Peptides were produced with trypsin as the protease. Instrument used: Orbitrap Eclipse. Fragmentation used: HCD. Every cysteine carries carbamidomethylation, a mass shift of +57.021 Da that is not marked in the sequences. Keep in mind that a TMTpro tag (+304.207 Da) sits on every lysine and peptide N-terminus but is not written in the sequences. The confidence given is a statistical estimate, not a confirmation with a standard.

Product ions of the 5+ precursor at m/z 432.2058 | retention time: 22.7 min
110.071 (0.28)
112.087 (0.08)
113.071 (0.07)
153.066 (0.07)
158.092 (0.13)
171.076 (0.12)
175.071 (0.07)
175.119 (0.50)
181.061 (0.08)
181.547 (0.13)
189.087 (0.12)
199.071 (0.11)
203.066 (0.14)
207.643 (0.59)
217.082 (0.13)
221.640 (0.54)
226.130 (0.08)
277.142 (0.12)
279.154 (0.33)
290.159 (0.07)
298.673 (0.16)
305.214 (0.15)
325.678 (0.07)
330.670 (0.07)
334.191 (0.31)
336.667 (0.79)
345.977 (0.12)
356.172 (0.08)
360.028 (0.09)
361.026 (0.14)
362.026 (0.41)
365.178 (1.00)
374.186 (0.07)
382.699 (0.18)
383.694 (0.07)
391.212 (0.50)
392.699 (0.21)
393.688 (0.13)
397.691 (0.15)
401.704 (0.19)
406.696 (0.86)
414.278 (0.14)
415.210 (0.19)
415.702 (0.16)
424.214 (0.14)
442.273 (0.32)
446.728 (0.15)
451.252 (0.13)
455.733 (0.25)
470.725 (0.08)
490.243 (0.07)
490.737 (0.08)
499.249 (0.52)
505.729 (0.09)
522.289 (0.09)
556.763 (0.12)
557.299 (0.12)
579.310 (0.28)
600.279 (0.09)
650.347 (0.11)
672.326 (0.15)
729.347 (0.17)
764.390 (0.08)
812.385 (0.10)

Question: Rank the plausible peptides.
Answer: HDDGTQSDSENAGAHRR
Conf.: confident
Not ruled out: none

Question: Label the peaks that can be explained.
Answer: immonium H (110.071) | immonium R-NH3 (112.087) | y1-NH3 (158.092) | int. SD-CO (175.071) | y1 (175.119) | int. SE-CO (189.087) | int. SE-H2O (199.071) | int. SD (203.066) | int. SE (217.082) | b1²⁺ (221.640) | y3-NH3²⁺ (226.130) | b2²⁺ (279.154) | y5-NH3²⁺ (290.159) | y5²⁺ (298.673) | whole tag (305.214) | y6-NH3²⁺ (325.678) | y6²⁺ (334.191) | b3²⁺ (336.667) | b4-H2O²⁺ (356.172) | b4²⁺ (365.178) | y7-NH3²⁺ (382.699) | y7²⁺ (391.212) | b5-H2O²⁺ (406.696) | a1 (414.278) | b5²⁺ (415.702) | b1 (442.273) | y8-H2O²⁺ (446.728) | y3-NH3 (451.252) | y8²⁺ (455.733) | b6-H2O²⁺ (470.725) | y9-H2O²⁺ (490.243) | y9-NH3²⁺ (490.737) | y9²⁺ (499.249) | y4-NH3 (522.289) | y10²⁺ (556.763) | b2 (557.299) | y5-NH3 (579.310) | y11²⁺ (600.279) | y6-NH3 (650.347) | b3 (672.326) | b4 (729.347) | y7-NH3 (764.390) | b5-H2O (812.385)

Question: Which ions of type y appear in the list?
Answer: y1, y5, y6, y7, y8, y9, y10 and y11.

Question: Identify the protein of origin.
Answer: Centrosomal protein of 170 kDa (Cep170, Q6A065), residues 372 to 388.

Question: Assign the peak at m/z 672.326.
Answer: The peak at m/z 672.326 is b3: the first 3 residues (HDD), charge 1+.